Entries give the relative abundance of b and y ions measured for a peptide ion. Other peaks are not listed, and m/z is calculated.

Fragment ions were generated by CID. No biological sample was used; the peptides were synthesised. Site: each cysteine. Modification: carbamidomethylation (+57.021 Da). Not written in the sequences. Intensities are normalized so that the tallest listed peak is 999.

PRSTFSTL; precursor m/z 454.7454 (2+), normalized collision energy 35
132.102 [107] y1+
233.150 [606] y2+
254.161 [143] b2+
295.158 [54] b5++
320.182 [161] y3+
338.674 [54] b6++
341.193 [89] b3+
389.198 [535] b7++
442.241 [143] b4+
467.250 [18] y4+
568.298 [18] y5+
589.309 [856] b5+
655.330 [71] y6+
676.341 [910] b6+
777.389 [999] b7+

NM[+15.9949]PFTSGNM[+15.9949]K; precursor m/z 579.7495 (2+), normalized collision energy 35
262.086 [340] b2+
449.210 [60] y8++
465.213 [30] y4+
506.207 [30] b4+
522.728 [50] y9++
552.245 [60] y5+
607.254 [20] b5+
653.292 [60] y6+
800.361 [20] y7+
897.413 [999] y8+

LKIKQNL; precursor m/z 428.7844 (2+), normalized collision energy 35
132.102 [40] y1+
242.186 [80] b2+
246.145 [50] y2+
306.216 [30] b5++
308.195 [10] y5++
355.270 [410] b3+
363.237 [999] b6++
372.242 [579] y6++
374.203 [80] y3+
483.365 [140] b4+
502.298 [230] y4+
611.424 [190] b5+
615.382 [450] y5+
725.467 [50] b6+
743.477 [50] y6+

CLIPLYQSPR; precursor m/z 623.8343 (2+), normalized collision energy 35
274.122 [170] b2+
359.204 [80] y3+
387.206 [500] b3+
430.735 [40] y7++
487.262 [60] y4+
597.343 [20] b5+
650.326 [30] y5+
760.406 [10] b6+
860.462 [999] y7+
888.465 [20] b7+
973.547 [90] y8+
975.497 [10] b8+

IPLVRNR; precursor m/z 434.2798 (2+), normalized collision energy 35
175.119 [60] y1+
211.144 [60] b2+
272.669 [20] y4++
289.162 [40] y2+
324.228 [20] b3+
329.211 [70] y5++
347.224 [20] b6++
377.738 [999] y6++
423.297 [20] b4+
445.263 [20] y3+
544.331 [50] y4+
579.398 [30] b5+
657.415 [60] y5+
693.441 [70] b6+
754.468 [40] y6+

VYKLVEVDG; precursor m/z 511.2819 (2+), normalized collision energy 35
191.066 [220] y2+
263.139 [140] b2+
290.135 [100] y3+
302.197 [10] b5++
366.718 [20] b6++
380.216 [30] y7++
391.234 [110] b3+
416.252 [70] b7++
419.177 [450] y4+
461.748 [90] y8++
473.766 [999] b8++
504.318 [200] b4+
518.246 [40] y5+
603.386 [789] b5+
631.330 [140] y6+
732.429 [310] b6+
759.425 [559] y7+
831.497 [549] b7+
922.488 [60] y8+

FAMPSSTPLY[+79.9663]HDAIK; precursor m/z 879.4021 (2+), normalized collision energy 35
331.234 [10] y3+
350.153 [10] b3+
446.261 [20] y4+
518.747 [20] y8++
534.238 [10] b5+
569.271 [10] y9++
583.320 [30] y5+
612.787 [20] y10++
621.270 [30] b6+
656.303 [80] y11++
656.775 [30] b11++
704.829 [999] y12++
714.289 [30] b12++
722.318 [40] b7+
749.807 [40] b13++
770.349 [290] y13++
805.868 [30] y14++
806.349 [30] b14++
819.371 [10] b8+
826.349 [40] y6+
932.455 [10] b9+
939.434 [10] y7+
1036.486 [300] y8+
1137.534 [80] y9+
1224.566 [30] y10+
1311.598 [30] y11+
1312.543 [20] b11+
1408.651 [70] y12+
1427.570 [20] b12+
1498.607 [10] b13+
1611.691 [30] b14+

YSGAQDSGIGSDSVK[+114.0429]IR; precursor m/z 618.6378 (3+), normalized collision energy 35
251.103 [100] b2+
288.203 [80] y2+
308.124 [20] b3+
315.208 [20] y4++
358.724 [40] y5++
379.161 [40] b4+
416.238 [30] y6++
459.754 [40] y7++
488.265 [150] y8++
507.220 [40] b5+
530.341 [230] y3+
544.807 [20] y9++
573.317 [40] y10++
629.409 [90] y4+
674.347 [170] y12++
709.279 [10] b7+
716.441 [100] y5+
738.376 [190] y13++
766.300 [60] b8+
773.895 [60] y14++
783.855 [30] b15++
802.405 [999] y15++
831.468 [90] y6+
840.397 [10] b16++
845.921 [210] y16++
879.384 [70] b9+
918.500 [50] y7+
936.406 [20] b10+
975.522 [110] y8+
1023.438 [10] b11+
1138.465 [20] b12+

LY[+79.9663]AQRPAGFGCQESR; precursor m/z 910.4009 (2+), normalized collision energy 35
262.151 [60] y2+
357.121 [80] b2+
391.194 [20] y3+
428.158 [50] b3+
442.190 [20] y7++
469.218 [20] b8++
470.701 [20] y8++
506.219 [10] y9++
519.252 [30] y4+
556.217 [20] b4+
571.263 [20] b10++
632.796 [210] y11++
651.279 [50] b11++
679.283 [80] y5+
696.826 [90] y12++
712.318 [599] b5+
715.308 [30] b12++
732.344 [290] y13++
736.304 [130] y6+
779.829 [70] b13++
809.371 [110] b6+
853.859 [130] y14++
880.408 [330] b7+
883.373 [170] y7+
937.429 [90] b8+
940.394 [170] y8+
1011.431 [60] y9+
1084.498 [110] b9+
1108.484 [999] y10+
1141.519 [120] b10+
1301.550 [70] b11+
1429.608 [70] b12+
1558.651 [250] b13+
1645.683 [30] b14+

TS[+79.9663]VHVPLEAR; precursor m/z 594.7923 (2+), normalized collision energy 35
175.119 [20] y1+
246.156 [230] y2+
269.053 [10] b2+
293.171 [20] y5++
368.122 [20] b3+
407.697 [80] b7++
411.235 [180] y7++
460.769 [240] y8++
472.218 [30] b8++
488.283 [340] y4+
505.181 [70] b4+
544.268 [50] y9++
585.336 [999] y5+
604.249 [130] b5+
684.404 [170] y6+
701.302 [50] b6+
821.463 [70] y7+
943.428 [100] b8+
1014.466 [20] b9+